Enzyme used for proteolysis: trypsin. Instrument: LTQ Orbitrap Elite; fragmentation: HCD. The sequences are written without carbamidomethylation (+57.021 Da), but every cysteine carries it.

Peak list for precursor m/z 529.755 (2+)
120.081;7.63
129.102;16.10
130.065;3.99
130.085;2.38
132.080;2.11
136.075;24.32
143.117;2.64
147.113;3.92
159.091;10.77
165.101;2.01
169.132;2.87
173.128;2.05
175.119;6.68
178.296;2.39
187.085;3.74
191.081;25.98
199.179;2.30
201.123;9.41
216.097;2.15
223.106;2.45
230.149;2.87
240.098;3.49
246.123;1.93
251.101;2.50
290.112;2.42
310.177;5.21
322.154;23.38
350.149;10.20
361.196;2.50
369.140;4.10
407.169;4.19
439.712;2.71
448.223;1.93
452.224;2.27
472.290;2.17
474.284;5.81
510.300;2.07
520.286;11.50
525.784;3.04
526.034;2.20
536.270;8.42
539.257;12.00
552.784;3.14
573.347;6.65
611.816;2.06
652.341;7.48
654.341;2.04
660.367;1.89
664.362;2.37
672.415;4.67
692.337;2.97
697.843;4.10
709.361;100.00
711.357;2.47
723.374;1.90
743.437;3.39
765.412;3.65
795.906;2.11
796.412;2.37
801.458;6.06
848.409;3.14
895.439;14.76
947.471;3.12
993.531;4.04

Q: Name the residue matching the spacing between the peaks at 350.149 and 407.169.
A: They sit 57.020 apart, and that matches glycine (G) (residue mass 57.021).

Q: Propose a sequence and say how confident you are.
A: YWGLSNYR (99%)

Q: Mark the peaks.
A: [(175.119, "y1"), (452.224, "y3"), (539.257, "y4"), (652.341, "y5"), (709.361, "y6"), (895.439, "y7"), (448.223, "y7 2+"), (350.149, "b2"), (407.169, "b3"), (692.337, "y6-NH3"), (439.712, "y7-NH3 2+"), (322.154, "a2"), (173.128, "int. LS-CO"), (201.123, "int. LS"), (136.075, "immonium Y"), (159.091, "immonium W")]